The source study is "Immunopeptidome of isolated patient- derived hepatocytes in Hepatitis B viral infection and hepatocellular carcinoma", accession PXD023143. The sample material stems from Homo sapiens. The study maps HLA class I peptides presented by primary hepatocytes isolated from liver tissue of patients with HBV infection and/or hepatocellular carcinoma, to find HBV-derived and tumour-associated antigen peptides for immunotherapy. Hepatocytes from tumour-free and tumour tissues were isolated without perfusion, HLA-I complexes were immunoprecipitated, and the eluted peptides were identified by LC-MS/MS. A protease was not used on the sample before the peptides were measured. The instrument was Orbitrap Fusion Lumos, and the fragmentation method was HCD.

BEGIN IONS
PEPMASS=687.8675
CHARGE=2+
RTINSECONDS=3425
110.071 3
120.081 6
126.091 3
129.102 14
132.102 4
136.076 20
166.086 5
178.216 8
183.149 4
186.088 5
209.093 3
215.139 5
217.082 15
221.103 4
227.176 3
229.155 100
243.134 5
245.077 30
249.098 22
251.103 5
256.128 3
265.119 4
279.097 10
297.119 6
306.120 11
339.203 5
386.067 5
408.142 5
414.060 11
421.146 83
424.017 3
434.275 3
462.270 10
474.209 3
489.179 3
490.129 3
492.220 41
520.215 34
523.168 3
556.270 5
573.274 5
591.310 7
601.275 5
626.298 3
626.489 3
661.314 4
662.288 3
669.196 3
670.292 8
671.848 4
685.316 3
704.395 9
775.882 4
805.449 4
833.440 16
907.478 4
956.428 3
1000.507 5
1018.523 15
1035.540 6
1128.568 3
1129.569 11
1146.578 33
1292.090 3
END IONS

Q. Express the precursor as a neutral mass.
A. Neutral mass: 1373.720 Da; formula: (m/z − 1.00728) × 2.

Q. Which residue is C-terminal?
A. L/I (leucine or isoleucine).

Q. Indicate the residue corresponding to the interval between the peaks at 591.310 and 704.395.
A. The difference is 113.085, which corresponds to leucine or isoleucine (L/I), residue mass 113.084.

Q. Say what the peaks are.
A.
- y2, 229.155
- b10, 1146.578
- immonium Y, 136.076
- b7, 833.440
- b9, 1018.523
- b4, 462.270
- b6, 704.395
- b5, 591.310
- y3-H2O, 339.203
- b9-H2O, 1000.507
- a7, 805.449
- y1, 132.102
- b10-H2O, 1128.568
- a4, 434.275

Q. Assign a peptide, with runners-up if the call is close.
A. KYAVELEGQQPI
Confidence in the match: confident, 99%

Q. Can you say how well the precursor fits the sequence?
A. A theoretical m/z of 687.8668 puts the error at +1.0 ppm.

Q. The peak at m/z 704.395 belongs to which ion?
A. The ion observed at m/z 704.395 is b6. It represents the first 6 residues (KYAVEL), charge 1+.

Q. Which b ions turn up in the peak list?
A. b4, b5, b6, b7, b9 and b10.

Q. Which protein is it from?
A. Delta-1-pyrroline-5-carboxylate dehydrogenase, mitochondrial (ALDH4A1, P30038), residues 175 to 186.